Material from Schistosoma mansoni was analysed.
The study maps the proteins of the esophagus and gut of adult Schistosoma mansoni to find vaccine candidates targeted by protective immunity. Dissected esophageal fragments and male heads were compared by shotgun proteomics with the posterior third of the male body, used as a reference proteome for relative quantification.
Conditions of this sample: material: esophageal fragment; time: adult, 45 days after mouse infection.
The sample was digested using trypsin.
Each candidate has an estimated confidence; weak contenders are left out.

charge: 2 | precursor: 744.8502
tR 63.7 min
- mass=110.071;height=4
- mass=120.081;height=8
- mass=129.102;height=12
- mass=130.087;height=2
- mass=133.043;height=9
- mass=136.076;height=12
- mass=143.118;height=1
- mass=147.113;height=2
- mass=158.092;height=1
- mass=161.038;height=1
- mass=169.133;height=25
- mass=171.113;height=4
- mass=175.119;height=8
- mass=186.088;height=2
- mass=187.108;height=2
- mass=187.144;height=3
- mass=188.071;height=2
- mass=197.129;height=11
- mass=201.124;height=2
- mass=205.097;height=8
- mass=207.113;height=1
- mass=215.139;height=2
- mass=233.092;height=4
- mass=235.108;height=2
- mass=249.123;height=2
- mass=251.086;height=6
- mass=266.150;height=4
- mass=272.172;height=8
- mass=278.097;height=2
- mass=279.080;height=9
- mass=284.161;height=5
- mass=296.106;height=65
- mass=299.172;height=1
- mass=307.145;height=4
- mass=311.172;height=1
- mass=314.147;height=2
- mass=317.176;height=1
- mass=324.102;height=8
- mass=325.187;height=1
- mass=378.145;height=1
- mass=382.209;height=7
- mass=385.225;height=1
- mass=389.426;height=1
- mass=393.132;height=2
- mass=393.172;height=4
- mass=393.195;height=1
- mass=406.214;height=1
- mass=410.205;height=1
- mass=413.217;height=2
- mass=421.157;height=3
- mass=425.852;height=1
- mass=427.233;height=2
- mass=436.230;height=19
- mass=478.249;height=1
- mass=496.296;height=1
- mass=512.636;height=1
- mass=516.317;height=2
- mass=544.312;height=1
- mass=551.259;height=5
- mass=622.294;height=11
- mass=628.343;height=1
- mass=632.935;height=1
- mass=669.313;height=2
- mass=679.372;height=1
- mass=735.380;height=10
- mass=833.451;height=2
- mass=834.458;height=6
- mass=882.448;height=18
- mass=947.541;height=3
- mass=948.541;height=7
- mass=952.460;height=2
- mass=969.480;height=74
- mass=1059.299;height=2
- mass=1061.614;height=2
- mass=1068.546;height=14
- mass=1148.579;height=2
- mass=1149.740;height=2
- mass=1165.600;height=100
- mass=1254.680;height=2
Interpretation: C[Carbamidomethyl]YPVSFLADNFR 0.99
PTMs: carbamidomethylation on C1
Calculated mass: 1487.6867 Da
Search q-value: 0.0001
From protein: Putative ubiquitin fusion degradaton protein (A0A3Q0KUV5)
Measured neutral mass: 1487.686 Da
Peak annotations:
* 1165.600 = y10
* 969.480 = y8
* 296.106 = a2
* 169.133 = int(PV-CO)
* 436.230 = y3
* 882.448 = y7
* 1068.546 = y9
* 136.076 = Imm-Y
* 622.294 = y5
* 197.129 = int(PV)
* 735.380 = y6
* 133.043 = a1
* 175.119 = y1
* 120.081 = Imm-F
* 324.102 = b2
* 551.259 = y4
* 284.161 = int(PVS)
* 266.150 = int(PVS-H2O)
* 421.157 = b3
* 1148.579 = y10-NH3
* 235.108 = int(SF)
* 952.460 = y8-NH3
* 187.108 = int(VS)
* 544.312 = int(PVSFL)
* 158.092 = y1-NH3
* 207.113 = int(SF-CO)